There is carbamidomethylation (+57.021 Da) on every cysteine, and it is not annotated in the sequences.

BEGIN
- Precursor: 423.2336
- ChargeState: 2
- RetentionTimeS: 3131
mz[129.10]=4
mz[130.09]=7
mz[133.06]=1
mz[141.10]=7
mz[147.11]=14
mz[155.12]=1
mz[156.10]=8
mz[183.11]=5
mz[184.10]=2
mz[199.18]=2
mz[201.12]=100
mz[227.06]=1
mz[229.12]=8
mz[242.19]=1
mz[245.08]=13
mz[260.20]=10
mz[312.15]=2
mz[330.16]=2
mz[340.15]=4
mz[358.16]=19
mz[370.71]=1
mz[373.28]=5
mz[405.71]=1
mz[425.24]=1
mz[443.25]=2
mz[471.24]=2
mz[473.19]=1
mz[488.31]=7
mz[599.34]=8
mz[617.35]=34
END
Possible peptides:
* EDIDLLK (low)
Precursor neutral mass: 844.453 Da
Marked peaks: y1-H2O (129.10), y1-NH3 (130.09), y1 (147.11), b2-H2O (227.06), y2-H2O (242.19), b2 (245.08), y2 (260.20), a3 (330.16), b3-H2O (340.15), b3 (358.16), y3 (373.28), b4 (473.19), y4 (488.31)

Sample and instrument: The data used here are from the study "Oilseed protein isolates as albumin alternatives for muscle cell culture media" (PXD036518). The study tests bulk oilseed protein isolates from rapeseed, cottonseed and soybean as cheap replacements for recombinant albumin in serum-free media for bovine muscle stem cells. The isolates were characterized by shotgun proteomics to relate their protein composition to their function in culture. Sample details: organism: Glycine max; material: soybean protein isolate; extract: alkaline extraction, acid precipitation, soluble at pH 7.2, ultrafiltration 3 kDa. The proteins had been digested by trypsin. Instrument: Orbitrap Exploris 480; fragmentation: HCD.